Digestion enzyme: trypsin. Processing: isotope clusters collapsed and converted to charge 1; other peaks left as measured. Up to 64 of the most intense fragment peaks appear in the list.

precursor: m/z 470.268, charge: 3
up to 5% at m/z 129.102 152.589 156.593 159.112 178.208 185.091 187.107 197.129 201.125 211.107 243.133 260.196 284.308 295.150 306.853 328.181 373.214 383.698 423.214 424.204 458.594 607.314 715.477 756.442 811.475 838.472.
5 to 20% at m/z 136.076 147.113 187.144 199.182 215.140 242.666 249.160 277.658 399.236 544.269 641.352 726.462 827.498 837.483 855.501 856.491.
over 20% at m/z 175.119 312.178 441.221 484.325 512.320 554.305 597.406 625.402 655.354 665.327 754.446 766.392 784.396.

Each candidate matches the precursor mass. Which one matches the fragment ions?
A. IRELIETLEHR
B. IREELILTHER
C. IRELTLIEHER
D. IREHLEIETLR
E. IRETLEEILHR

Candidate A.

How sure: 0.99
Fragment assignments:
| m/z | ion |
|---|---|
| 175.119 | y1 |
| 312.178 | y2 |
| 156.593 | y2^2 |
| 441.221 | y3 |
| 554.305 | y4 |
| 277.658 | y4^2 |
| 655.354 | y5 |
| 328.181 | y5^2 |
| 784.396 | y6 |
| 399.236 | b3 |
| 512.320 | b4 |
| 625.402 | b5 |
| 754.446 | b6 |
| 855.501 | b7 |
| 295.150 | y2-NH3 |
| 423.214 | y3-H2O |
| 766.392 | y6-H2O |
| 383.698 | y6-H2O^2 |
| 837.483 | b7-H2O |
| 838.472 | b7-NH3 |
| 484.325 | a4 |
| 597.406 | a5 |
| 827.498 | a7 |
| 187.144 | internal TL-CO |
| 197.129 | internal TL-H2O |
| 215.140 | internal TL |
| 243.133 | internal EL |